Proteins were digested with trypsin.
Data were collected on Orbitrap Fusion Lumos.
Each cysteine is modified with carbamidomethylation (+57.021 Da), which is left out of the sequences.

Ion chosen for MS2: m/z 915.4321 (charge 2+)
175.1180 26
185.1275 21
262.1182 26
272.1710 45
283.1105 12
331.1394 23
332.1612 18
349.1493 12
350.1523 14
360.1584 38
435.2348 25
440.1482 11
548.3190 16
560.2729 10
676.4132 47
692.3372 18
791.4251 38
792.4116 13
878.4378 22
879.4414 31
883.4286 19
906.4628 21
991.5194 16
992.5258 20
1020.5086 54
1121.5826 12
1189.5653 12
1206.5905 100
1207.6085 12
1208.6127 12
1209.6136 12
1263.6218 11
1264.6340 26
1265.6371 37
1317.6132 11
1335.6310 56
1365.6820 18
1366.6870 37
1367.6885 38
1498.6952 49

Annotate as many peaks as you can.
y1 +R = 175.1180, y2 +P = 272.1710, y3 +Y = 435.2348, y4 +L = 548.3190, y5 +K = 676.4132, y7 +DD = 906.4628, y8 +N = 1020.5086, y9 +W = 1206.5905, y10 +E = 1335.6310, y11 +Y = 1498.6952, b2 +LA = 185.1275, b3 +M(+15.99) = 332.1612, y9-NH3 = 1189.5653, y10-H2O = 1317.6132, b5-CH4SO = 560.2729, p-CH4SO^2 = 883.4286, internal M(+15.99)YE = 440.1482

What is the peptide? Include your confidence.
#1 LAM(+15.99)YEWNDDKLYPR | high, 99%

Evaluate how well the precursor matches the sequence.
Compared with the calculated m/z (915.4300), the error amounts to +2.3 ppm.

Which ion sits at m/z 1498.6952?
The peak at m/z 1498.6952 comes from y11, that is, the last 11 residues (YEWNDDKLYPR), charge 1+.